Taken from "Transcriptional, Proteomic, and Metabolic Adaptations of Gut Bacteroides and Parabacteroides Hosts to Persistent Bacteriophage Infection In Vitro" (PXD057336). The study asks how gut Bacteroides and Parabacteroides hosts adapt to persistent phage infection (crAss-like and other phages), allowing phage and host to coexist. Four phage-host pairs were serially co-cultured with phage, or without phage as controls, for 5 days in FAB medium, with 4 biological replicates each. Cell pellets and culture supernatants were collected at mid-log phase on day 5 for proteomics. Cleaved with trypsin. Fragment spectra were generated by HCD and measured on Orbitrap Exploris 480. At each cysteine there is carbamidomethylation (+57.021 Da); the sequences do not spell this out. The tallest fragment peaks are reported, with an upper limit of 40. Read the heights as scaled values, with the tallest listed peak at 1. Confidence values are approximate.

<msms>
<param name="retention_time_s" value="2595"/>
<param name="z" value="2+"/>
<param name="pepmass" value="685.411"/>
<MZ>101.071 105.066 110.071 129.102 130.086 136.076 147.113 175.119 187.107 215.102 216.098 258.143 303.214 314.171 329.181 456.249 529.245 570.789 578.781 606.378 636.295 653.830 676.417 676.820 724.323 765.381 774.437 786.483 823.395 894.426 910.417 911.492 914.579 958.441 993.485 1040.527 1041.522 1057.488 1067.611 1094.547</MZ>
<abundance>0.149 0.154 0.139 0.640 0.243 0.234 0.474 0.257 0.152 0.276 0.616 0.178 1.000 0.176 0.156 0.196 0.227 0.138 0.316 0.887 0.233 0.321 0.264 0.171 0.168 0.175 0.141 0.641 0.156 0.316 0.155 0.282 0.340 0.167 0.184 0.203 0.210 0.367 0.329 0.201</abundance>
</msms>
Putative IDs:
1) ASPSLKGVVIDKR: 0.90
Chemical formula: C60H108N18O18
Explained intensity: 31%
Cleavages seen: 5 of 12
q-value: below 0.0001
Residues the ladder does not order: A1-S2, P3-L5, G7-D11
Peak identities:
y1	175.12
y2	303.21
y7	786.48
y8	914.58
y11^2+	606.38
b5	456.25
b11	1067.61
Probable co-eluting peptide: VDVYEDKDM[+15.9949]LK, 2+, precursor 685.83. Ions: y1 147.11, b2 215.10, b3 314.17, y6 765.38, y7 894.43, y8 1057.49